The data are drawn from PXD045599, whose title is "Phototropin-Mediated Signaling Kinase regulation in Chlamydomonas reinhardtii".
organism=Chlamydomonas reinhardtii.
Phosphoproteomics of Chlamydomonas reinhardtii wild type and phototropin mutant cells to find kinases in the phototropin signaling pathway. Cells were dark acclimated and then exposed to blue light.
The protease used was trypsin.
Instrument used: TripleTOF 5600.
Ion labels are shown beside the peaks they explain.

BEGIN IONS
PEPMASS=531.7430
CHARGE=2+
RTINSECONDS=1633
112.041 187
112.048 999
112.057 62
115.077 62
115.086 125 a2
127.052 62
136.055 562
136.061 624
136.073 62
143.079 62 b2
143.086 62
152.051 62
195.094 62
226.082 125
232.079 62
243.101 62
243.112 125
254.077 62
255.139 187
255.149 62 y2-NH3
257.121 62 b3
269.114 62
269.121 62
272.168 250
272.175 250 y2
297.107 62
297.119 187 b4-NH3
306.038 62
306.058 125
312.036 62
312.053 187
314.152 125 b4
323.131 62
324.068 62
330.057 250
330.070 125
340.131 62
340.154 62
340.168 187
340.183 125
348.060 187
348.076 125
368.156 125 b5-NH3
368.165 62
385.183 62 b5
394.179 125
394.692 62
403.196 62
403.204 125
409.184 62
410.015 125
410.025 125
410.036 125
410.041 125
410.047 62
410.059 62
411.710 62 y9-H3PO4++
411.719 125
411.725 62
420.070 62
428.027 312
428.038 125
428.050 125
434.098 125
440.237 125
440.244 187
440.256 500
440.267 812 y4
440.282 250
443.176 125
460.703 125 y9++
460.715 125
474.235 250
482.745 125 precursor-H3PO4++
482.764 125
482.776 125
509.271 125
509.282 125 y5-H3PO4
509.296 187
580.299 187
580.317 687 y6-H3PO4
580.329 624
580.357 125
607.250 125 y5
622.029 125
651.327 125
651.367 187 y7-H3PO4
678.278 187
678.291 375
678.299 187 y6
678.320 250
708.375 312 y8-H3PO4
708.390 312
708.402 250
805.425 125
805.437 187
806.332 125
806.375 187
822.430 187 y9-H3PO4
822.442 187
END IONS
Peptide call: AANGAAS[Phospho]PAPR - 99%
PTMs: phosphorylation on S7; Monoisotopic mass: 1061.4655 Da; Share of listed intensity explained: 23%; Backbone bonds with an ion: 7 of 10; Protein match: SART-1 family protein (CHLRE_03g156100v5, A0A2K3DW25); Position in protein: 523-533; Organism: Chlamydomonas reinhardtii